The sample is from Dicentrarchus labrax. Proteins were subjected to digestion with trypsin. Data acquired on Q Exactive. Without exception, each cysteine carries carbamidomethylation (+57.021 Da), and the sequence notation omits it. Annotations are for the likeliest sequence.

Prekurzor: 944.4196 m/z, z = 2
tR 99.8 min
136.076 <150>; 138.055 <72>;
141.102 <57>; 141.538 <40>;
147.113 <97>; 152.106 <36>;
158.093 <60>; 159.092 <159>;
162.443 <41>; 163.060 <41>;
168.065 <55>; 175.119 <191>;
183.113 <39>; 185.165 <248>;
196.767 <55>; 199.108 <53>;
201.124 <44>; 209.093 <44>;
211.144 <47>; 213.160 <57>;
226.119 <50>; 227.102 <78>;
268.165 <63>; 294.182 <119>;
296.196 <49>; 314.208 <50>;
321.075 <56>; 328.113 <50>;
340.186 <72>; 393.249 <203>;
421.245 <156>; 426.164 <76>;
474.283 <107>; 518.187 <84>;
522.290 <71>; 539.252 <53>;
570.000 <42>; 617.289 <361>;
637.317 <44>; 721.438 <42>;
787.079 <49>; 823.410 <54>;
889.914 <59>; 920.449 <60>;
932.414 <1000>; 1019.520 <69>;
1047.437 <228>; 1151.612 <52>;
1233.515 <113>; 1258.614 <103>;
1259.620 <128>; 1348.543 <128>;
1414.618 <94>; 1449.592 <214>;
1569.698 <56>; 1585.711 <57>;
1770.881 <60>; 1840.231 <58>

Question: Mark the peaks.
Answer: 158.093 [y1-NH3], 159.092 [immonium W], 175.119 [y1], 183.113 [int VT-H2O], 185.165 [int LV-CO], 199.108 [a2], 201.124 [int VT], 209.093 [b2-H2O], 211.144 [int PL], 213.160 [int LV], 227.102 [b2], 296.196 [int LVT-H2O], 314.208 [int LVT], 340.186 [b3], 421.245 [b4-H2O], 518.187 [int TDWD], 522.290 [b5-H2O], 617.289 [y5], 637.317 [b6-H2O], 932.414 [y8], 1047.437 [y9], 1233.515 [y10], 1348.543 [y11], 1449.592 [y12]

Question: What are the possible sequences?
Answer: EPLVTDWDPSMPESER 90%

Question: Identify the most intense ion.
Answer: Ion y8 is the peak at m/z 932.414: the last 8 residues (PSMPESER), charge 1+.